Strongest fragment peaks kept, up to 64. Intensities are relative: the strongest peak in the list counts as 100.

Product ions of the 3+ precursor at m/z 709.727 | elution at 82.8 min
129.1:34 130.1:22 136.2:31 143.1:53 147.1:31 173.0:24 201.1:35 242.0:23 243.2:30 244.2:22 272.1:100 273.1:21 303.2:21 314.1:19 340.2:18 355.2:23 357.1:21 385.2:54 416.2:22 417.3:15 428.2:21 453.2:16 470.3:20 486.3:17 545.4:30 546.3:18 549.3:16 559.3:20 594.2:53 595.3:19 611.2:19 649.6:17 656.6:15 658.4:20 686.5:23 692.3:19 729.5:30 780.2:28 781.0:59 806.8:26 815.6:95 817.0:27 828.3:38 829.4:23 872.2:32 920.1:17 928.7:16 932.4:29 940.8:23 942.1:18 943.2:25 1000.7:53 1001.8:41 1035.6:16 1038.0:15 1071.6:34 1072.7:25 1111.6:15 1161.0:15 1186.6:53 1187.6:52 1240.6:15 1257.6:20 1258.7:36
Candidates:
1. AAELIATSLADAGDGLIELRK [0.99]
Explained intensity: 47%
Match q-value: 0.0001
Measured neutral mass: 2126.159 Da
Identified fragments:
- y1-H2O, 129.1
- b2, 143.1
- y1, 147.1
- b3, 272.1
- y2, 303.2
- b4, 385.2
- y3, 416.2
- a5, 470.3
- y4, 545.4
- y11(2+), 594.2
- y5, 658.4
- y14(2+), 729.5
- y15(2+), 780.2
- y16(2+), 815.6
- y17(2+), 872.2
- y18(2+), 928.7
- y9, 1000.7
- y9 13C, 1001.8
- y10, 1071.6
- y10 13C, 1072.7
- y11, 1186.6
- y12, 1257.6

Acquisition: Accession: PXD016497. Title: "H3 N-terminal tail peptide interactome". The biological material was derived from Xenopus laevis. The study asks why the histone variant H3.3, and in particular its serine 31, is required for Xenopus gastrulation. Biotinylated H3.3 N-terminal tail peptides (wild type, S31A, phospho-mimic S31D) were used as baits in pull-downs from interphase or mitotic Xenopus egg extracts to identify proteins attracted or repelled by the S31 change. Digestion enzyme: trypsin. Recorded with HCD fragmentation (instrument: Orbitrap Fusion). Fragment m/z values are accurate only to about 0.5.